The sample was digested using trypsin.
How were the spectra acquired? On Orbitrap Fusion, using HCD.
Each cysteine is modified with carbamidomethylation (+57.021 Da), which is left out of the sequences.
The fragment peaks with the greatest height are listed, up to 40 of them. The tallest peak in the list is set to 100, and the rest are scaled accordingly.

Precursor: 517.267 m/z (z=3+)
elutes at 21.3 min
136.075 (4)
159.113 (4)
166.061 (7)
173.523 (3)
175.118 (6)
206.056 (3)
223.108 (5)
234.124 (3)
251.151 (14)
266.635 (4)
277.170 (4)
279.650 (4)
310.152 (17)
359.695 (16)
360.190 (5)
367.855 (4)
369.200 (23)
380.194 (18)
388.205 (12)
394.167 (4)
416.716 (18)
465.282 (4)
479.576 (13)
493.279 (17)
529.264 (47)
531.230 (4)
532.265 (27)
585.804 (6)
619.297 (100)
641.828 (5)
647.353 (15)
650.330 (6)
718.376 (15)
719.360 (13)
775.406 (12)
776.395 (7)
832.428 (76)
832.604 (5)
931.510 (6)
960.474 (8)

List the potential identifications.
IHELPGAGGVSYGHR - 0.99

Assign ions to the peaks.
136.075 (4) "Y immonium"
159.113 (4) "unknown"
166.061 (7) "unknown"
173.523 (3) "unknown"
175.118 (6) "y1"
206.056 (3) "unknown"
223.108 (5) "unknown"
234.124 (3) "unknown"
251.151 (14) "b2"
266.635 (4) "y4++"
277.170 (4) "unknown"
279.650 (4) "unknown"
310.152 (17) "y5++"
359.695 (16) "b7++"
360.190 (5) "unknown"
367.855 (4) "unknown"
369.200 (23) "y3"
380.194 (18) "b3"
388.205 (12) "b8++"
394.167 (4) "unknown"
416.716 (18) "b9++"
465.282 (4) "a4"
479.576 (13) "y14+++"
493.279 (17) "b4"
529.264 (47) "y11++"
531.230 (4) "unknown"
532.265 (27) "y4"
585.804 (6) "y12++"
619.297 (100) "y5"
641.828 (5) "unknown"
647.353 (15) "b6"
650.330 (6) "y13++"
718.376 (15) "b7"
719.360 (13) "unknown"
775.406 (12) "b8"
776.395 (7) "unknown"
832.428 (76) "b9"
832.604 (5) "unknown"
931.510 (6) "b10"
960.474 (8) "y10"